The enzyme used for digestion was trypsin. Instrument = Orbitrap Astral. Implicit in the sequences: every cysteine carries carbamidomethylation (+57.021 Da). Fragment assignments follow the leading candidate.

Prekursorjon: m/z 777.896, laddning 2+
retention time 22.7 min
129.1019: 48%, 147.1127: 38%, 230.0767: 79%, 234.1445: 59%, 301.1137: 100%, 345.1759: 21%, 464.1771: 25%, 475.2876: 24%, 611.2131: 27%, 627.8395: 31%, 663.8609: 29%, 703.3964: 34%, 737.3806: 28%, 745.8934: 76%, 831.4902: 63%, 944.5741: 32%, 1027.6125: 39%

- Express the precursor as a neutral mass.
  1553.777 Da [(m/z − 1.00728) × 2].

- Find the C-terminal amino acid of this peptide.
  K, that is, lysine.

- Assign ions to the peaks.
  y1-18 129.1019 | y1 147.1127 | b2 230.0767 | y2 234.1445 | b3 301.1137 | y3-17 345.1759 | b4 464.1771 | y4 475.2876 | b5 611.2131 | y10^2 627.8395 | y6 703.3964 | prec-64^2 745.8934 | y7 831.4902 | y8 944.5741 | y9-64 1027.6125

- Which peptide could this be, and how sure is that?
  1. DNAYM[Oxidation]IKVELQSK (0.99)

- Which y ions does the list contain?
  y1, y2, y4, y6, y7, y8 and y10.

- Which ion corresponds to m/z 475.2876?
  Identity of m/z 475.2876: y4 - the last 4 residues (LQSK), charge 1+.